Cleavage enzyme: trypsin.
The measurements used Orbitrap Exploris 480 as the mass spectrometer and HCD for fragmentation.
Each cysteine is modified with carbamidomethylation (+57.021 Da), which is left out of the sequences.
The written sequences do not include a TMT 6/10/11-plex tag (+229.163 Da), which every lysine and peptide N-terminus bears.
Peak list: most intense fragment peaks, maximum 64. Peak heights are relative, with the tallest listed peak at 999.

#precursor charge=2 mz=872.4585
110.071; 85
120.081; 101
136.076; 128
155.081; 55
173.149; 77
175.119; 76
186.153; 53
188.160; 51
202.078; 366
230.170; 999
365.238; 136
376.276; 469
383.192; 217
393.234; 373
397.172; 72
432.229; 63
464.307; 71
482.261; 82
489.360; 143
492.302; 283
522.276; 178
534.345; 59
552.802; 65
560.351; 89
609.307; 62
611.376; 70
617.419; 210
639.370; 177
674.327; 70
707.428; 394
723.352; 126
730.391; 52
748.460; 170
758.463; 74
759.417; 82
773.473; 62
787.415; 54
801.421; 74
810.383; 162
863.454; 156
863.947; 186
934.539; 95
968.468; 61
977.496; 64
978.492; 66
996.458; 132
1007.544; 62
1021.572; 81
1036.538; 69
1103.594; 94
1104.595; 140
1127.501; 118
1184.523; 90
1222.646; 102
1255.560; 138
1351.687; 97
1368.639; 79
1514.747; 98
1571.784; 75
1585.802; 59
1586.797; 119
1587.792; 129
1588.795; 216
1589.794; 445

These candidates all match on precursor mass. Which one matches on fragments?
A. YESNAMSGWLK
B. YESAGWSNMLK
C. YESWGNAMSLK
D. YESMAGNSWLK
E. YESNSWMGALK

The answer is E.

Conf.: firm
Ion assignments:
- immonium Y, 136.076
- tag ion, 230.170
- a(1), 365.238
- y(1), 376.276
- b(1), 393.234
- y(2), 489.360
- b(2), 522.276
- b(3), 609.307
- y(4), 617.419
- b(4), 723.352
- y(5), 748.460
- b(5), 810.383
- parent-H2O++, 863.454
- parent-NH3++, 863.947
- y(6), 934.539
- a(6), 968.468
- b(6), 996.458
- y(7), 1021.572
- b(7), 1127.501
- b(8), 1184.523
- y(9), 1222.646
- b(9), 1255.560
- y(10), 1351.687
- b(10), 1368.639